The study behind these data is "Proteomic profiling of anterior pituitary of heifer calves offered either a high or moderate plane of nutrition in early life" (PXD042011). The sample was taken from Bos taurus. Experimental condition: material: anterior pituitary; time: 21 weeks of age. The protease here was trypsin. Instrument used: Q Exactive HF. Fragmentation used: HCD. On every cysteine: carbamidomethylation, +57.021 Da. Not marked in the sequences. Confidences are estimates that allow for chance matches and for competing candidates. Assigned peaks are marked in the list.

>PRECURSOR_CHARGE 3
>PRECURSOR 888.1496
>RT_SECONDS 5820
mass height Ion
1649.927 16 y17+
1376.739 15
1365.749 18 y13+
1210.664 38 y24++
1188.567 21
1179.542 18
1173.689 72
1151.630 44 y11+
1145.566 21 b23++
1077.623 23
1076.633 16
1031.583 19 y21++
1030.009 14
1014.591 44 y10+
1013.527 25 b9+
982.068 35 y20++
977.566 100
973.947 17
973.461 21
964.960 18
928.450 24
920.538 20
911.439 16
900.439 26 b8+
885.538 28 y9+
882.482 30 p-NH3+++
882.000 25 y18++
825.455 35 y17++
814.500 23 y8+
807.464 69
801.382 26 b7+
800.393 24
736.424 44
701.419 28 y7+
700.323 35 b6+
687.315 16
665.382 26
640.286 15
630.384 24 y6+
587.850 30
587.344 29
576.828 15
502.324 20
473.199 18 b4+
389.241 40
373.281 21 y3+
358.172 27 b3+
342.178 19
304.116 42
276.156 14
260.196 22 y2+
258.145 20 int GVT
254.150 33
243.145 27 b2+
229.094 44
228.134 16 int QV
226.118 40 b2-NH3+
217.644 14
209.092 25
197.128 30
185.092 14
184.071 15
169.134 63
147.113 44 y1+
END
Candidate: NKDDQVTVIGAGVTLHEALAAADLLK [very strong, 99%]
Mods: none; Formula: C116H196N32O39; Calculated monoisotopic mass: 2661.4337 Da; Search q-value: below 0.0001; Observed mass: 2661.427 Da; Order not shown by the fragments: N1-K2, G10-V13, T14-L15, A21-D23
Likely co-fragmented peptide: ESGYLHIQSTKPDTVGCALNDSPVGLAAYILEK [z=4] - 276.156 y2+; 389.241 y3+; 502.324 y4+; 665.382 y5+; 736.424 y6+; 800.393 b7+; 807.464 y7+; 920.538 y8+; 928.450 b8+; 977.566 y9+; 1076.633 y10+; 1173.689 y11+